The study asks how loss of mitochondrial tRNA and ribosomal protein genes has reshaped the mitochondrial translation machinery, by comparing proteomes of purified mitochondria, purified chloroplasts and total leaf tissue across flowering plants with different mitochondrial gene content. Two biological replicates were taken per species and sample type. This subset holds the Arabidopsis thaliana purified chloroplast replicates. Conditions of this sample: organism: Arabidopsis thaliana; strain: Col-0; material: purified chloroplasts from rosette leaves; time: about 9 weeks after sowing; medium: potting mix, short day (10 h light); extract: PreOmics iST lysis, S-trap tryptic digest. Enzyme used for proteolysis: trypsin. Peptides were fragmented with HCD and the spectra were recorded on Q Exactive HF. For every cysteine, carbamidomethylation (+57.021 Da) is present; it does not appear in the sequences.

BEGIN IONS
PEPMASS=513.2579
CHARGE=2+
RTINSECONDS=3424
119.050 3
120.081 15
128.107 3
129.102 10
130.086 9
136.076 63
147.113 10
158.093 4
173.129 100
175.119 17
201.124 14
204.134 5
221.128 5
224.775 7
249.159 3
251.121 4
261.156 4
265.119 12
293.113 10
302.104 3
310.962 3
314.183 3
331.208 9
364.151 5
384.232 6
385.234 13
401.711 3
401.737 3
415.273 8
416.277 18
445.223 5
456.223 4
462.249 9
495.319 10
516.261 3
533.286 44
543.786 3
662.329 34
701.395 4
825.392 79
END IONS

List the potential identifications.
{"SLYEAMGVR": "almost certain, 99%"}

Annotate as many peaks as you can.
175.119: y1, 331.208: y3, 462.249: y4, 533.286: y5, 662.329: y6, 825.392: y7, 201.124: b2, 158.093: y1-NH3, 314.183: y3-NH3, 445.223: y4-NH3, 516.261: y5-NH3, 173.129: a2, 265.119: YE-CO internal, 293.113: YE internal, 364.151: YEA internal, 136.076: imm(Y)

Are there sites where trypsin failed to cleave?
The peptide contains none.